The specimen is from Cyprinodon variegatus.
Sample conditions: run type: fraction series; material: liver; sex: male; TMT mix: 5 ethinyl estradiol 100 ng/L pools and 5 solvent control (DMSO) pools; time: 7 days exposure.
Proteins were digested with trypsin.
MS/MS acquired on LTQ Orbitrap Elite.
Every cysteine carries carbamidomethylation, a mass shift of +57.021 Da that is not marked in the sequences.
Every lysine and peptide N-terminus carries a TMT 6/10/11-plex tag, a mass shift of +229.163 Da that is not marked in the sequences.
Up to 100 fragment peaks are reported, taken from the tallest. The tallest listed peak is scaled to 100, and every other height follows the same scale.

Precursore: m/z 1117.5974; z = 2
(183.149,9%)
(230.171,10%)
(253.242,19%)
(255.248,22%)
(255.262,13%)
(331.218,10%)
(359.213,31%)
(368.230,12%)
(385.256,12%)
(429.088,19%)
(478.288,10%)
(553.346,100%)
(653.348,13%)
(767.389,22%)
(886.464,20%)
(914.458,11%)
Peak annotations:
385.26	y3 +PIR
553.35	y5 +PA
359.21	b1 +E
653.35	b3 +FF
767.39	b4 +N
914.46	b5 +F
368.23	y3-NH3
331.22	a1
478.29	a2
886.46	a5
230.17	tag ion
Likeliest peptide: EFFNFLPLSNQDPAPIR, 0.90
Theoretical neutral mass: 2233.1734 Da | Precursor error: +3.0 ppm | Intensity explained: 75% | Backbone bonds with an ion: 6 of 16 | Protein: Propionyl-CoA carboxylase beta chain, mitochondrial (A0A3Q2DBE6) | Location: 294-310 | Stretches of unproven order: L6-D12, P13-A14, P15-R17